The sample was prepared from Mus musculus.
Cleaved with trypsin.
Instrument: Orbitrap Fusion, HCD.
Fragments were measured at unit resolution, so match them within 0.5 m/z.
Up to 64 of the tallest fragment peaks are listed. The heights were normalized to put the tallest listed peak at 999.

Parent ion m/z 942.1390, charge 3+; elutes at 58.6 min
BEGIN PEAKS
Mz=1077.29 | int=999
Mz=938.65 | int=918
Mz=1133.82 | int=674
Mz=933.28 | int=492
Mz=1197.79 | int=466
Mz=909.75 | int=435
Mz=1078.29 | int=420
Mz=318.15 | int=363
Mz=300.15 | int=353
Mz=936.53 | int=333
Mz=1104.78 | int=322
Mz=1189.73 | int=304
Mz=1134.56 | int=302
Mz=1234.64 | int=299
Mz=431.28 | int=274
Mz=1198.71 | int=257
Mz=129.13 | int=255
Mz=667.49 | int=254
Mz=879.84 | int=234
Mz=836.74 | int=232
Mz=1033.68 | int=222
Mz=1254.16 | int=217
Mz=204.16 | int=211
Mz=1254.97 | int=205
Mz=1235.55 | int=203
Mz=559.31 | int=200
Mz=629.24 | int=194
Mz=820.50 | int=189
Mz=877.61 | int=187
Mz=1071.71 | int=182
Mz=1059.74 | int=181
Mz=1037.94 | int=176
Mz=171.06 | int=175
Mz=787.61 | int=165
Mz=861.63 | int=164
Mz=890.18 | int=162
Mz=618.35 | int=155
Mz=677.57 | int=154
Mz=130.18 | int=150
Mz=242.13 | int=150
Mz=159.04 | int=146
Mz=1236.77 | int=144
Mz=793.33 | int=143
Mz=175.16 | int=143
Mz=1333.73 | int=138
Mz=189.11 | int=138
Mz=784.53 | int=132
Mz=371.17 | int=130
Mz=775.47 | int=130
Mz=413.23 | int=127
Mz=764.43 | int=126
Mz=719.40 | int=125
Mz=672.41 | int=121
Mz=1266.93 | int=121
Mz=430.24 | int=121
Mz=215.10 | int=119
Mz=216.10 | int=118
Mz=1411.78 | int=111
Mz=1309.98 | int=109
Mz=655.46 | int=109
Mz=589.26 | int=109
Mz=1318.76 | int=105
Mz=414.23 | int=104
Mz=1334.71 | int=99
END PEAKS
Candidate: STELQISNVKFEDVGGNDATLKEVCK
Est. probability: 99%
Could also be: n/a
Modifications: none; Cleavages seen: 12 of 25
Ions assigned: [(129.13, "y1-H2O"), (171.06, "b2-H2O"), (175.16, "y3^2+"), (189.11, "b2"), (300.15, "b3-H2O"), (318.15, "b3"), (413.23, "b4-H2O"), (431.28, "b4"), (559.31, "b5"), (589.26, "y5-NH3 or y11^2+"), (667.49, "y13^2+"), (672.41, "b6"), (719.40, "y6"), (820.50, "y7"), (836.74, "y23^3+"), (879.84, "y24^3+"), (909.75, "b17^2+"), (936.53, "prec-H2O^3+"), (1033.68, "y19^2+"), (1077.29, "y20^2+"), (1133.82, "y21^2+"), (1197.79, "y22^2+"), (1234.64, "y12"), (1235.55, "y12 iso1"), (1254.16, "y23^2+"), (1318.76, "y24^2+"), (1333.73, "y13"), (1334.71, "y13 iso1")]